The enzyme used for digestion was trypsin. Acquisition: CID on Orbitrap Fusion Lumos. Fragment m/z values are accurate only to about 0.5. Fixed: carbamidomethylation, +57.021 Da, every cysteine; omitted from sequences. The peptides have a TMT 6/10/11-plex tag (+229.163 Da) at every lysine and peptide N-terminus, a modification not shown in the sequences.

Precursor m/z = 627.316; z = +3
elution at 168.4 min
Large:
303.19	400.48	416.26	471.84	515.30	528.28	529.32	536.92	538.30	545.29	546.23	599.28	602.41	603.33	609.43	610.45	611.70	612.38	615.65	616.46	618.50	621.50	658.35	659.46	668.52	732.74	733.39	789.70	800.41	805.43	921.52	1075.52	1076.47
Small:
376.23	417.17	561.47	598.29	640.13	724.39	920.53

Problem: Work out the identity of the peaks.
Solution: 303.19 = y2 +QR, 416.26 = y3 +L, 545.29 = y4 +E, 658.35 = y5 +L, 805.43 = y6 +F, 920.53 = y7 +D, 640.13 = y10++ +PTC, 515.30 = b3 +AVD, 602.41 = b4 +S, 800.41 = b6 +PT, 1075.52 = b8 +CD, 538.30 = b8++, 611.70 = b9++ +F, 668.52 = b10++ +L, 732.74 = b11++ +E, 789.70 = b12++ +L, 528.28 = y4-NH3, 471.84 = b7-H2O++, 621.50 = parent-H2O+++, 417.17 = y3 M+1, 546.23 = y4 M+1, 603.33 = b4 M+1, 1076.47 = b8 M+1

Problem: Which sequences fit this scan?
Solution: AVDSPTCDFLELQR (prob. 0.99)

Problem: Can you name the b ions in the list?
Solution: b3, b4, b6, b8, b9, b10, b11 and b12.

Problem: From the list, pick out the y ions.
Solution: y2, y3, y4, y5, y6, y7 and y10.

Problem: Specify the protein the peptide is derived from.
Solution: Cell cycle and apoptosis regulator 2 (Ccar2, F1LM55), residues 232 to 245.

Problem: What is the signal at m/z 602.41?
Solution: m/z 602.41 is assigned as b4, that is, the first 4 residues (AVDS), charge 1+.